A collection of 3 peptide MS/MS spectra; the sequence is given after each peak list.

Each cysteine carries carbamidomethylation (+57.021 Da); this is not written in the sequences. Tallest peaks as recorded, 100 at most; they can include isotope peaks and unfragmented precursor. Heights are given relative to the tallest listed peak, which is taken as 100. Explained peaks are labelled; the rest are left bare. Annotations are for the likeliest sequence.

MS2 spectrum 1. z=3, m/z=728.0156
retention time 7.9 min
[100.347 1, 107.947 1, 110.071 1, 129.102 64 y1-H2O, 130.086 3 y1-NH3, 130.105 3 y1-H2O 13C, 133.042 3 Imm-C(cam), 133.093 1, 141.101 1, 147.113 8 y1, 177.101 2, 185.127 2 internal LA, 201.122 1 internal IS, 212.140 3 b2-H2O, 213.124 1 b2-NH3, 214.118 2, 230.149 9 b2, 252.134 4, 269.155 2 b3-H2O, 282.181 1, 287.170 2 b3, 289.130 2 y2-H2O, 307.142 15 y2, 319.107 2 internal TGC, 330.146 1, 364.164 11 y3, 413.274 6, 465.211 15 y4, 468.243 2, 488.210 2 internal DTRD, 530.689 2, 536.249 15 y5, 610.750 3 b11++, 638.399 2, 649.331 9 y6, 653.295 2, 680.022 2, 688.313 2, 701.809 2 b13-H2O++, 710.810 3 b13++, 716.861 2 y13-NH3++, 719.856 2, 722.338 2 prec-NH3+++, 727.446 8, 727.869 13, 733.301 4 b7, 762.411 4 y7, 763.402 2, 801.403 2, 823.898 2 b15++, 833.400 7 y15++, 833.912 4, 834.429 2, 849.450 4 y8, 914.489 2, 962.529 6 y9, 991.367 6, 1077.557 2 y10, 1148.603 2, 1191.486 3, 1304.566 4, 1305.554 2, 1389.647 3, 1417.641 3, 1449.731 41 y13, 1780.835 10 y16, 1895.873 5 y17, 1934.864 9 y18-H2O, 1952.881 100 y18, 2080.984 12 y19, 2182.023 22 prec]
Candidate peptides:
1. TKGDDTDTRDDISILATGCK (0.99)
Theoretical neutral mass: 2181.0219 Da
Backbone bonds with an ion: 16 of 19
Neutral mass: 2181.025 Da
Order not fixed by the main ion series: T6-D7, T8-D10

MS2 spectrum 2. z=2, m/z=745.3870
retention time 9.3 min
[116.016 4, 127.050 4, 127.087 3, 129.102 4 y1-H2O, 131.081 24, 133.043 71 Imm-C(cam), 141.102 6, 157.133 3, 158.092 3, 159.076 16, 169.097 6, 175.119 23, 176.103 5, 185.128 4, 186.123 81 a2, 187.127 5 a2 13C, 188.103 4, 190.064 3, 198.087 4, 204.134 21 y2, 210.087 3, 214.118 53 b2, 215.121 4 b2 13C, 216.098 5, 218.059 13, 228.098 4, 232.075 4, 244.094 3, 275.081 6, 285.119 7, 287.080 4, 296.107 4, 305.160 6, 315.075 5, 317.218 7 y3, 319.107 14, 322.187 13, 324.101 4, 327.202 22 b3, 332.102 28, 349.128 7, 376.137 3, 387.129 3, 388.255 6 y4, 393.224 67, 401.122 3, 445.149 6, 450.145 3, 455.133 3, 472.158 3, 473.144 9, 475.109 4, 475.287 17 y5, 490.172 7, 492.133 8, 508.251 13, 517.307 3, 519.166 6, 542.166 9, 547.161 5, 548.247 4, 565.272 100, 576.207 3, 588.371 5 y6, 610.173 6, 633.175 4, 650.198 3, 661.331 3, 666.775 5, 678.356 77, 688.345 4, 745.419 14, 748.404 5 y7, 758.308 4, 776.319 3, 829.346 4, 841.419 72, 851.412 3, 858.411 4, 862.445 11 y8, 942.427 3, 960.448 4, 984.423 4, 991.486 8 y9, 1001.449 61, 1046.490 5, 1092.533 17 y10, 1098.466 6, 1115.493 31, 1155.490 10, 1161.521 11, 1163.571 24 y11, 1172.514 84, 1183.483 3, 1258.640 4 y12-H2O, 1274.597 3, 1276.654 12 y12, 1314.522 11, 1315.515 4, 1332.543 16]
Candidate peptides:
1. NVIATENCISAIGK (0.99)
Theoretical neutral mass: 1488.7606 Da
Backbone bonds with an ion: 11 of 13
Neutral mass: 1488.759 Da
Order not fixed by the main ion series: N1-V2, G13-K14

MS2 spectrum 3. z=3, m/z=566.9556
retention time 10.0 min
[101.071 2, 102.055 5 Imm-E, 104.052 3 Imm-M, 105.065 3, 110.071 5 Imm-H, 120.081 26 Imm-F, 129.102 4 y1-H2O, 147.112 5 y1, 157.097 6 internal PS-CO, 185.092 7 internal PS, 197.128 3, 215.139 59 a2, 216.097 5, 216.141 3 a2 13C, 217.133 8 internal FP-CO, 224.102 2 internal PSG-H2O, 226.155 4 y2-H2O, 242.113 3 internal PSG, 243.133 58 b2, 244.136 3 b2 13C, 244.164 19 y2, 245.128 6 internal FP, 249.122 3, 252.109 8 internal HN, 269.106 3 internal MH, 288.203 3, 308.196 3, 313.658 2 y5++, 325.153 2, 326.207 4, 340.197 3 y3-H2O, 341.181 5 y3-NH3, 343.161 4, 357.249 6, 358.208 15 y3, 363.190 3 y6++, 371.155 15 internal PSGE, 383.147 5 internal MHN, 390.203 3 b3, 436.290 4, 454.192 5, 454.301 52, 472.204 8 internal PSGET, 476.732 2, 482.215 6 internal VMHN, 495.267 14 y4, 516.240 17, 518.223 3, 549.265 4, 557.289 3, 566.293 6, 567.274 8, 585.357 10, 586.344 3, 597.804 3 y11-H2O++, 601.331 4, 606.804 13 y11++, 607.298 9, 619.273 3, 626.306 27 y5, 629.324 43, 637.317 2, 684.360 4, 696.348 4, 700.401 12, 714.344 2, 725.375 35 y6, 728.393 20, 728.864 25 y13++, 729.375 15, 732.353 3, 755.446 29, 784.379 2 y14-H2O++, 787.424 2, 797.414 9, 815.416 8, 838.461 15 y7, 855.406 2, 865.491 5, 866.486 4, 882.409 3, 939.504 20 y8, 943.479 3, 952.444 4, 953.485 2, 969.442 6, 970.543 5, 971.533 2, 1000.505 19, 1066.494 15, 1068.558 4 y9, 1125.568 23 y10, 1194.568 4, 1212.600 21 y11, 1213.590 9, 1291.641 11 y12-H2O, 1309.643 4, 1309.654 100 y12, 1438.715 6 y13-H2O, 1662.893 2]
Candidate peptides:
1. LEFPSGETIVMHNPK (0.99)
Theoretical neutral mass: 1697.8447 Da
Backbone bonds with an ion: 13 of 14
Neutral mass: 1697.845 Da
Order not fixed by the main ion series: L1-E2

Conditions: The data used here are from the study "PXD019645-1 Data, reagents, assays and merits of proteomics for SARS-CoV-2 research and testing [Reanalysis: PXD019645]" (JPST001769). Cleavage enzyme: trypsin. Measurements were performed with Orbitrap Fusion Lumos as the instrument.